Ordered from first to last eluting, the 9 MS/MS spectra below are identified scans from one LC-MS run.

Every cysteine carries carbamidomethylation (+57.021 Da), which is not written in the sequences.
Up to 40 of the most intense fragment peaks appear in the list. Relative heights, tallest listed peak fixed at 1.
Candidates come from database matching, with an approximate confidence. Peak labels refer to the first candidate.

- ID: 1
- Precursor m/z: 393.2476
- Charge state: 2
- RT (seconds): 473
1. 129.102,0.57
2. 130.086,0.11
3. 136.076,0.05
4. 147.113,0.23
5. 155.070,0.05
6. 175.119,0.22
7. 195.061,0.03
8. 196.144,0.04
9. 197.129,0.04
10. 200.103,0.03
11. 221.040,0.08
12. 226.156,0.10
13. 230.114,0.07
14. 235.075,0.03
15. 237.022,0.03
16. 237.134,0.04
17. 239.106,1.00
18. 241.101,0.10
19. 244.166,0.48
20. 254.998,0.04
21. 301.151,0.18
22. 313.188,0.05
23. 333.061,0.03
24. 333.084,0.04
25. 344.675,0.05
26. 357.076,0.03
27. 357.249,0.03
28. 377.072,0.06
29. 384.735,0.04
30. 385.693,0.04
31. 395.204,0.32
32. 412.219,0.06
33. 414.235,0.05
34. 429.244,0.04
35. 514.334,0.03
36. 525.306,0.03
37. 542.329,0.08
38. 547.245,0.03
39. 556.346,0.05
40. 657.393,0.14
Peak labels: 129.102 = y1-H2O, 130.086 = y1-NH3, 147.113 = y1, 226.156 = y2-H2O, 244.166 = y2, 301.151 = int TQA, 313.188 = int QAL, 357.249 = y3, 384.735 = precursor-NH3 2+, 412.219 = b4-NH3, 414.235 = int TQAL, 429.244 = b4, 514.334 = a5, 525.306 = b5-NH3, 542.329 = b5, 556.346 = y5, 657.393 = y6
First choice: KTQALPK (almost certain)
Backbone bonds with an ion: 5 of 6; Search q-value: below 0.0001; Protein match: Adenosine kinase (ADK, P55263); Protein positions: 264-270

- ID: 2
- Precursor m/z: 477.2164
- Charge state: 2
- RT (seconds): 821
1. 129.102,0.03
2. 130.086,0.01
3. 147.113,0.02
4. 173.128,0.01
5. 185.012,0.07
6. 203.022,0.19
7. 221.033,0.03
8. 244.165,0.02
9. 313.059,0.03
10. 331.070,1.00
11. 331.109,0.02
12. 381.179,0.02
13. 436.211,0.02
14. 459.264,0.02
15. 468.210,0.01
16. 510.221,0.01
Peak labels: 129.102 = y1-H2O, 130.086 = y1-NH3, 147.113 = y1, 381.179 = y3, 468.210 = precursor-H2O 2+, 510.221 = y4
First choice: QDSLESM[Oxidation]K (highly likely)
Backbone bonds with an ion: 3 of 7; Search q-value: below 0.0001; Protein match: Desmoplakin (DSP, P15924); Protein positions: 909-916

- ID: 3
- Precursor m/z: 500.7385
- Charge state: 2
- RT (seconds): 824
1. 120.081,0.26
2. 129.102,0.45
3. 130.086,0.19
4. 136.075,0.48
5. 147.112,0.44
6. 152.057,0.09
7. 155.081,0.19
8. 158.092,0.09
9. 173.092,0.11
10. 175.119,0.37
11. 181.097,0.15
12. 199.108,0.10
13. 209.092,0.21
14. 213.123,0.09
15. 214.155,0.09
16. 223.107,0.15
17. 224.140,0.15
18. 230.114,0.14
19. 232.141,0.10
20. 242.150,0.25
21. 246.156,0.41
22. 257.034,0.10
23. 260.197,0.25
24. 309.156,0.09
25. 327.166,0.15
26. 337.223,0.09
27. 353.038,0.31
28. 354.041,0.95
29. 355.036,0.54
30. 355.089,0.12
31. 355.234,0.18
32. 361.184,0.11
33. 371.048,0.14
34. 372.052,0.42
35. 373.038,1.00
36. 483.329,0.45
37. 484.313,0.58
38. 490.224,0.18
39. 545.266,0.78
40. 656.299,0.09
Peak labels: 158.092 = y1-NH3, 175.119 = y1, 199.108 = a2, 209.092 = b2-H2O, 246.156 = y2, 361.184 = y3, 545.266 = y5, 656.299 = y6-NH3
First choice: EPTQPSDAR (almost certain)
Backbone bonds with an ion: 4 of 8; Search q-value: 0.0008; Protein match: NUAK family SNF1-like kinase 1 (NUAK1, O60285); Protein positions: 272-280

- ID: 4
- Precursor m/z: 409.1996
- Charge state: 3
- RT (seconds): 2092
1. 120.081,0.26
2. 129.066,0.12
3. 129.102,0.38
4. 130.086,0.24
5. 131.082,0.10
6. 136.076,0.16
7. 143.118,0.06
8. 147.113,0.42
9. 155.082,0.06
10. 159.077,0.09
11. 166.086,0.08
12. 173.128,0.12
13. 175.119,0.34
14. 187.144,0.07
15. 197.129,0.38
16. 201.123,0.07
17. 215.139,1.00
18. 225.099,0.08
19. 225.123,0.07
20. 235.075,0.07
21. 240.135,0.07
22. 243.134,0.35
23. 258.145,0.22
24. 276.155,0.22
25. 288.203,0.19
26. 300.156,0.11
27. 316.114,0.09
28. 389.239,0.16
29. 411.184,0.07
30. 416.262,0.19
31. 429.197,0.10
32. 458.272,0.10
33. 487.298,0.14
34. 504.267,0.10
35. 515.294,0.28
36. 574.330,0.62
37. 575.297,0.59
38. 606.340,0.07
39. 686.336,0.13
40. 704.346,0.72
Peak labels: 136.076 = Imm-Y, 175.119 = y1, 225.099 = b2, 458.272 = y4, 515.294 = y5
First choice: HSWYHGPVSR (highly likely)
Backbone bonds with an ion: 4 of 9; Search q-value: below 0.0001

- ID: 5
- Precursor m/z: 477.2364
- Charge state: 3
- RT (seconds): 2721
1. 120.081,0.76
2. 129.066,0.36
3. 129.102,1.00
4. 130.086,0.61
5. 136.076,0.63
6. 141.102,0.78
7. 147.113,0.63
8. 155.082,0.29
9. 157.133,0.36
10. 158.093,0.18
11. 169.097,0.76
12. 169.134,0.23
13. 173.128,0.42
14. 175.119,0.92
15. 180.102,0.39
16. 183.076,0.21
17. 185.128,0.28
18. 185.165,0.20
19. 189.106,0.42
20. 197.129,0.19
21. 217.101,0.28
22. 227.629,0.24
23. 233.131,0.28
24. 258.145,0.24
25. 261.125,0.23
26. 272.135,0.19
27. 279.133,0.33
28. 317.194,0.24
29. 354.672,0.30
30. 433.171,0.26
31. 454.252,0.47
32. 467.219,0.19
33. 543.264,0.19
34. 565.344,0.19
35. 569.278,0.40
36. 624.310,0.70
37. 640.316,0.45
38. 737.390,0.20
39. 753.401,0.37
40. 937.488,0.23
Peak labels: 141.102 = a2, 158.093 = y1-NH3, 169.097 = b2, 175.119 = y1, 227.629 = y4 2+, 317.194 = y3, 454.252 = y4, 569.278 = y5, 640.316 = y6, 753.401 = y7, 937.488 = y9-CH4SO
First choice: PAIM[Oxidation]TM[Oxidation]LADHAAR (almost certain)
Backbone bonds with an ion: 7 of 12; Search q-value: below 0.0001; Protein match: Exportin-1 (XPO1, O14980); Protein positions: 2-14

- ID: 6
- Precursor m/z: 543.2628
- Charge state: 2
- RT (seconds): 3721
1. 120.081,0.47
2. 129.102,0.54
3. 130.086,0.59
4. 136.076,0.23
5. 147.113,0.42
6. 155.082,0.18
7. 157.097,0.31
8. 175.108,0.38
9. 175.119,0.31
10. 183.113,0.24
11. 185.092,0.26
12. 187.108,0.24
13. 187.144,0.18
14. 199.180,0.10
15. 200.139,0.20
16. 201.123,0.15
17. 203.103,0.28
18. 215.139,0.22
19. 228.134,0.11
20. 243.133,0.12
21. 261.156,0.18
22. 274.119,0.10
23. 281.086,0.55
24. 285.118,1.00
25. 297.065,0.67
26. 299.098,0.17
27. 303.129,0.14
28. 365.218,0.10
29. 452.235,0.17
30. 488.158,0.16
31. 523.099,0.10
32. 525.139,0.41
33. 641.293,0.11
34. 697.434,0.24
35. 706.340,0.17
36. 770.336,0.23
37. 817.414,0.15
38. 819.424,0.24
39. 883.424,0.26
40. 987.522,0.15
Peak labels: 120.081 = Imm-F, 129.102 = y1-H2O, 130.086 = y1-NH3, 147.113 = y1, 175.108 = a2, 185.092 = b2-H2O, 200.139 = y2-H2O, 201.123 = y2-NH3, 203.103 = b2, 365.218 = y3, 641.293 = y5, 706.340 = y6-CH4SO, 770.336 = y6, 819.424 = y7-CH4SO, 883.424 = y7
First choice: TTLEM[Oxidation]EFAK (almost certain)
Backbone bonds with an ion: 5 of 8; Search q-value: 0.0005; Protein match: Rho GTPase-activating protein 45 (ARHGAP45, Q92619); Protein positions: 307-315

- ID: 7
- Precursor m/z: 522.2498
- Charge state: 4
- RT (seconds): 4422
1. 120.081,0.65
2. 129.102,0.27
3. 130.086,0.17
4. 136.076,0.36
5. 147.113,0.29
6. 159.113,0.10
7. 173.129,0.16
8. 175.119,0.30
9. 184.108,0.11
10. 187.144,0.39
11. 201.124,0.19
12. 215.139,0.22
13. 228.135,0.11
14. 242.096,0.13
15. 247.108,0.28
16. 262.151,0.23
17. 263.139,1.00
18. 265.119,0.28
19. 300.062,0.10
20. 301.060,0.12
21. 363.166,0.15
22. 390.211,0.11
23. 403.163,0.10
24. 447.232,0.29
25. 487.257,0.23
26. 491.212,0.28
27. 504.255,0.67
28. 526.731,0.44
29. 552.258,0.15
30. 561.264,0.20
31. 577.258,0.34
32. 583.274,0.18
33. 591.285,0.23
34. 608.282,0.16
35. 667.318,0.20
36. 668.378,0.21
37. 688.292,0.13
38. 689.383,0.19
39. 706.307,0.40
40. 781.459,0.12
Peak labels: 136.076 = Imm-Y, 175.119 = y1, 262.151 = y2, 265.119 = a2, 390.211 = y3, 403.163 = b4-H2O, 447.232 = y4, 504.255 = y5, 561.264 = b10-H2O 2+, 583.274 = y11 2+, 591.285 = y6, 706.307 = y7
First choice: EYAGLLHHMSLQDSGGQSR (highly likely)
Backbone bonds with an ion: 8 of 18; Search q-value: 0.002; Protein match: Tyrosine-protein kinase Fes/Fps (FES, P07332); Protein positions: 43-61

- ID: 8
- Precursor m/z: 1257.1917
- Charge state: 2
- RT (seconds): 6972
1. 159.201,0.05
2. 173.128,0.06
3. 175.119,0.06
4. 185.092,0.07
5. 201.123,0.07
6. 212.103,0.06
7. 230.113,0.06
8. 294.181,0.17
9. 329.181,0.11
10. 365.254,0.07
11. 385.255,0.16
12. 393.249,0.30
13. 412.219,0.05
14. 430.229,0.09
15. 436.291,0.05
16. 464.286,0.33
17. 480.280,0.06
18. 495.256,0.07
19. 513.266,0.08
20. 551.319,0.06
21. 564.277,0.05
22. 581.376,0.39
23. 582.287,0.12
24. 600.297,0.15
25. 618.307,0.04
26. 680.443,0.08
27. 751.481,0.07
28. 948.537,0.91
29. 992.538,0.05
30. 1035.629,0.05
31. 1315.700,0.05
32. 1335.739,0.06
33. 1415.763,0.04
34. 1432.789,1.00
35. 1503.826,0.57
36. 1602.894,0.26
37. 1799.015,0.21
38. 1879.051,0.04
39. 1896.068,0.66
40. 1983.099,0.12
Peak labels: 173.128 = a2, 175.119 = y1, 185.092 = int SP, 201.123 = b2, 212.103 = int QT-H2O, 230.113 = int QT, 294.181 = int PPV, 329.181 = b3, 385.255 = y3, 393.249 = int PPVV, 412.219 = b4-H2O, 430.229 = b4, 464.286 = int PPVVA, 513.266 = b5-H2O, 581.376 = y5, 600.297 = b6-H2O, 618.307 = b6, 680.443 = y6, 751.481 = y7, 948.537 = y19 2+, 992.538 = b10-H2O, 1035.629 = y10, 1335.739 = y13, 1415.763 = y14-NH3, 1432.789 = y14, 1503.826 = y15, 1602.894 = y16, 1799.015 = y18, 1879.051 = y19-NH3, 1896.068 = y19, 1983.099 = y20
First choice: SLQTTSPPVVAPGNENGLAVPVPLR (almost certain)
Backbone bonds with an ion: 16 of 24; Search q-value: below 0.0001; Protein match: Serine/threonine-protein kinase 10 (STK10, O94804); Protein positions: 387-411

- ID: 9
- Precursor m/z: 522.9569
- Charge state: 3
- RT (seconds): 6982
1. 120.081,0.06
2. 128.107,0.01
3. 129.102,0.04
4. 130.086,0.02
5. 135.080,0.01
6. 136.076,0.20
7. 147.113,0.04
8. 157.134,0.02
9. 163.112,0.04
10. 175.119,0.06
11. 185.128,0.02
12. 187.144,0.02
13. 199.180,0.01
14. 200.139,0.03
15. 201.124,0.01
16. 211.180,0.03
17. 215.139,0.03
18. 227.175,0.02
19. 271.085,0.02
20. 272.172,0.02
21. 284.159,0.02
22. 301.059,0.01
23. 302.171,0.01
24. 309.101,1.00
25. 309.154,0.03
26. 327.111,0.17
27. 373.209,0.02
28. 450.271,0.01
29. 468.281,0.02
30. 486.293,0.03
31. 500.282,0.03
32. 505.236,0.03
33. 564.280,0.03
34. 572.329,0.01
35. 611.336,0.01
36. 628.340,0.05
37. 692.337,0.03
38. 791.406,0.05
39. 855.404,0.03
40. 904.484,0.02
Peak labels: 136.076 = Imm-Y, 157.134 = a2, 175.119 = y1, 185.128 = b2, 284.159 = int STL-H2O, 302.171 = int STL, 373.209 = b4, 468.281 = b5-H2O, 486.293 = b5, 500.282 = y4-CH4SO, 564.280 = y4, 628.340 = y5-CH4SO, 692.337 = y5, 791.406 = y6-CH4SO, 855.404 = y6, 904.484 = y7-CH4SO
First choice: IASTLLLYQELM[Oxidation]R (almost certain)
Backbone bonds with an ion: 7 of 12; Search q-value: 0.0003; Protein match: Serine/threonine-protein kinase TBK1 (TBK1, Q9UHD2); Protein positions: 428-440

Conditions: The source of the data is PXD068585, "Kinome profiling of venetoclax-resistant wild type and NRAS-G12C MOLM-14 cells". Sample: Homo sapiens. Sample details: strain: MOLM-14; material: cells; genotype: NRAS G12C; extract: multiplexed kinase inhibitor bead enrichment. Digestion of the proteins employed trypsin. Instrument: Q Exactive HF (fragmentation by HCD).